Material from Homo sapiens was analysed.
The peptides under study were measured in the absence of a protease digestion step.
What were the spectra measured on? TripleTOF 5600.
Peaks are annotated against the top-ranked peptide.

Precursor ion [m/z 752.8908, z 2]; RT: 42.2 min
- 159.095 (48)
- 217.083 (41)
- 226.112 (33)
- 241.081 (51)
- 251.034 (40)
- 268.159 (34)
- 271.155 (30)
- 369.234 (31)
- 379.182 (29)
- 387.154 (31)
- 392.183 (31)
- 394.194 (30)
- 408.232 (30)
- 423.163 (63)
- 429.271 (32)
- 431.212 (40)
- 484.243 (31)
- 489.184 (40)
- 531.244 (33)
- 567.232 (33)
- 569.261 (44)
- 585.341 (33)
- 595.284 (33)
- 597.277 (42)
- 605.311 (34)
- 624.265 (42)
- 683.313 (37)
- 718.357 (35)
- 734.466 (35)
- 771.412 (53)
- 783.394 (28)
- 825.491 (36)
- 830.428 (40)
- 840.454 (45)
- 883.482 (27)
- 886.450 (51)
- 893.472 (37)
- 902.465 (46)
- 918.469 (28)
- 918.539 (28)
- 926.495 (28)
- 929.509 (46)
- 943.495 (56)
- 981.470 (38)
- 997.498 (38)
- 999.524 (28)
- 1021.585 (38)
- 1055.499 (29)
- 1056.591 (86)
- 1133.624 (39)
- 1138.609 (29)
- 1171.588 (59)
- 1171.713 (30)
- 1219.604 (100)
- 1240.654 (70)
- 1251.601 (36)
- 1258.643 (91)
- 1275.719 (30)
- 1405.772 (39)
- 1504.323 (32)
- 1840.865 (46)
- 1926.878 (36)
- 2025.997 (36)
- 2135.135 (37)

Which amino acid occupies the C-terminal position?
E (glutamate).

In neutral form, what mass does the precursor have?
Neutral mass = 2 × (m/z − 1.00728) = 1503.767 Da.

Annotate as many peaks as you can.
918.469  y8
1219.604  y10 +DW
830.428  b7
943.495  b8 +I
1056.591  b9 +L
1171.588  b10 +D
1258.643  b11 +S
268.159  b3-H2O
569.261  b5-H2O
926.495  b8-NH3
1240.654  b11-H2O

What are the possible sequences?
  ATIDWSRILDSVE, 0.99